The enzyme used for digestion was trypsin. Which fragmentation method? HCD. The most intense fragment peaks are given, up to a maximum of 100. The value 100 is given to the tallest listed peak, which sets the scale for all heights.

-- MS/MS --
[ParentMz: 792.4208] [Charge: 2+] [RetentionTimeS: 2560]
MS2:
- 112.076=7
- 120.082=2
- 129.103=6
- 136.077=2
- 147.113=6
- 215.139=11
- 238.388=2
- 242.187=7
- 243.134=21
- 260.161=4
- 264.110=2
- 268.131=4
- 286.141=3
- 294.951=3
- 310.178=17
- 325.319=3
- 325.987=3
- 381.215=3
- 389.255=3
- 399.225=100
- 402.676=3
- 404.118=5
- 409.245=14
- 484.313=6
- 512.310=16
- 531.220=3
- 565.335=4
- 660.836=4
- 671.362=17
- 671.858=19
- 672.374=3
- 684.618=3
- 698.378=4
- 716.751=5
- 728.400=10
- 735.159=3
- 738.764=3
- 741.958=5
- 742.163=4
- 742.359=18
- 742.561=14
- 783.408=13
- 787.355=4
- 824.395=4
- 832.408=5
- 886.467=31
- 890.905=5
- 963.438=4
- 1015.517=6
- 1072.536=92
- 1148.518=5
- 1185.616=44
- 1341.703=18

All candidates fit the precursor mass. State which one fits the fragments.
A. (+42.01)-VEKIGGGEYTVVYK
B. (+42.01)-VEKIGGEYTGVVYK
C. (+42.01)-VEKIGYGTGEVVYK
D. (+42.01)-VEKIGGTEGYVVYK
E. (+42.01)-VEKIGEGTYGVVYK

Pick E, (+42.01)-VEKIGEGTYGVVYK.

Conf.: secure
Peak labels: 129.103 (y1-18), 136.077 (imm. Y), 147.113 (y1), 242.187 (internal-KI), 243.134 (a2), 310.178 (y2), 381.215 (b3-18), 399.225 (b3), 409.245 (y3), 484.313 (a4), 512.310 (b4), 565.335 (y5), 698.378 (b6), 728.400 (y6), 783.408 (prec-18(2+)), 886.467 (y8), 1015.517 (y9), 1072.536 (y10), 1185.616 (y11)